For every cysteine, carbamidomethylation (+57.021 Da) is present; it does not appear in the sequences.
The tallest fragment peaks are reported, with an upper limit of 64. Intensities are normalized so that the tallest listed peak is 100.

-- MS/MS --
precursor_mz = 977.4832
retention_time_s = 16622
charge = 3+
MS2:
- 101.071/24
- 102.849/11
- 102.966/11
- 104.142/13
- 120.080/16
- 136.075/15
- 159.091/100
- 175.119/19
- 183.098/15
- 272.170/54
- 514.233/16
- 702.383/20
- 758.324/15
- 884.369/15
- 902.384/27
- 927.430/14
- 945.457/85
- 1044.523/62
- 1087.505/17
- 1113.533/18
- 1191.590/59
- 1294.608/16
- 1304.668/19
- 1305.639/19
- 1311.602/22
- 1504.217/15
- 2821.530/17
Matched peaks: imm Q (101.071), imm F (120.080), imm W (159.091), y1 (175.119), y2 (272.170), internal-QAWQ (514.233), y6 (702.383), b7 (758.324), b9-H2O (884.369), b9 (902.384), y8-H2O (927.430), y8 (945.457), y9 (1044.523), y10 (1191.590), b13-NH3 (1294.608), y11 (1304.668), b13 (1311.602)
Plausible peptides:
  SDGQLQEGSPIQAWQLFVNEESTIPR at M+1 [high, 90%]
Chemical formula: C128H197N35O44; Calculated mass: 2928.4254 Da; Share of listed intensity explained: 79%; Backbone bonds with an ion: 10 of 25; Organism: Homo sapiens

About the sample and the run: The biological source of the sample is Homo sapiens. Experimental condition: fraction: 01. Fragmentation type: HCD.